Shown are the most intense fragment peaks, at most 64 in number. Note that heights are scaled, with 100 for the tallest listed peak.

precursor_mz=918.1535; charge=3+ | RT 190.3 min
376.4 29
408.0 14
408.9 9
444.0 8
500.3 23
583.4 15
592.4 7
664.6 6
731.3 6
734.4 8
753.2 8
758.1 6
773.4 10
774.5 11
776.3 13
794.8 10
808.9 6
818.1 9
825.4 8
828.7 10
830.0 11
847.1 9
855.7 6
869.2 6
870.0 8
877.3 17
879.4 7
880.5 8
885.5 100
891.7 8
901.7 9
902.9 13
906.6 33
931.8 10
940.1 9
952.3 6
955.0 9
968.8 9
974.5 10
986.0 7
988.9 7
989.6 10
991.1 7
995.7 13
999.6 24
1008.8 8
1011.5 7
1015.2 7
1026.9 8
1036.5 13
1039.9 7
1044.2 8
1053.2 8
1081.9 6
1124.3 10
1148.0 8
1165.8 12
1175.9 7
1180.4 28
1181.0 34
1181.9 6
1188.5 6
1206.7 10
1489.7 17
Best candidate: (tmt)-IK(tmt)DALPS(ph)PGEWEDLASEK(tmt) (confident)
Chemical formula: C112[13C]12H198N24[15N]3O40P
Calculated mass: 2751.4341 Da
Error: +1.7 ppm
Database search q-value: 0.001
Source protein: Ncoa7 protein (Ncoa7, B9EIW5)
Residues: 292-309
Precursor neutral mass: 2751.439 Da
Order not shown by the fragments: I1-K2, D3-A4, P6-S7, P8-E10, W11-E12, L14-A15, S16-E17
Assigned peaks:
885.5,precursor-H3PO4³⁺
376.4,y1
1180.4,b17-H2O²⁺
999.6,b5
500.3,b5²⁺
1489.7,y11
877.3,y13²⁺
583.4,b7-H3PO4²⁺
1036.5,b14-H2O²⁺
776.3,y5
1165.8,b7-H3PO4
931.8,b12²⁺
828.7,y13-H3PO4²⁺ or y12²⁺
1206.7,y8
940.1,b13-H3PO4²⁺
818.1,b11-H3PO4²⁺
891.7,y6
444.0,b4²⁺
1026.9,y16²⁺
592.4,y3
988.9,b13²⁺
1188.5,y8-H2O

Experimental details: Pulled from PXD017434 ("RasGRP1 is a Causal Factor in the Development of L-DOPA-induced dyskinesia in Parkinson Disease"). Material from Mus musculus was analysed. The sample: material: striatum; treatment: L-DOPA; extract: phosphopeptide enrichment (Fe-NTA). Proteolytic enzyme: trypsin. The mass spectrometer used was Orbitrap Fusion, with CID as the fragmentation method. Fragments were measured at unit resolution, so match them within 0.5 m/z.